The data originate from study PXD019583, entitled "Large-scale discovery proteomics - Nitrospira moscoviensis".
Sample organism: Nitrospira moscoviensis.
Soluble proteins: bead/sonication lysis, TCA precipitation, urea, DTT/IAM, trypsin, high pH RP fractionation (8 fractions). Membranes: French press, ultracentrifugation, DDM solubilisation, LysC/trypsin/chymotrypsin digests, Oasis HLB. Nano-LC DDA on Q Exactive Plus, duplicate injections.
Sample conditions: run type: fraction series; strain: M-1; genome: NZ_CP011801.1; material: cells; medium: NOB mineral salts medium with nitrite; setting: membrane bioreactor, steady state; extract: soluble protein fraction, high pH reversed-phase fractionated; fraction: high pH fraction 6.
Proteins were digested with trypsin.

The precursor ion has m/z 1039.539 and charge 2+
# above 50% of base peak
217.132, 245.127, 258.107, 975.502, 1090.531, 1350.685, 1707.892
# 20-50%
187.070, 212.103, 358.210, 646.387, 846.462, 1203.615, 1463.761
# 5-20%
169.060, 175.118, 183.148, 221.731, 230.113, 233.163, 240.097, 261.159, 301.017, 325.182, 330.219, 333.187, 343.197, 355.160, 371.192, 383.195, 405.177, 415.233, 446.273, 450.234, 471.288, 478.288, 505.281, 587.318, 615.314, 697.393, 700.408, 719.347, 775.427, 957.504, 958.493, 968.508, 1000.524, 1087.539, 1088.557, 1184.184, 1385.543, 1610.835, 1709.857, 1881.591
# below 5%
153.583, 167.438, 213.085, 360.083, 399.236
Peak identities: y1 +R (175.118), y3 +GT (333.187), y4 +L (446.273), y6 +SI (646.387), y7 +E (775.427), y8 +A (846.462), y9 +E (975.502), y10 +D (1090.531), y11 +I (1203.615), y12 +F (1350.685), y13 +I (1463.761), y14 +F (1610.835), y15 +P (1707.892), b2 +EG (187.070), b3 +A (258.107), b4 +L (371.192), b6 +PF (615.314), y9-H2O (957.504), b2-H2O (169.060), b3-H2O (240.097), b5-H2O (450.234), a3 (230.113), a4 (343.197), a6 (587.318), int PF-CO (217.132), int FI-CO (233.163), int PF (245.127), int FI (261.159), int LPF (358.210), int PFIF (505.281)
Proposed sequence: EGALPFIFIDEAESILGTR
Confidence: 0.99
PTMs: none | Formula: C95H148N22O30 | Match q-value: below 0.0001 | Order not fixed by the main ion series: E1-G2, S14-I15, G17-T18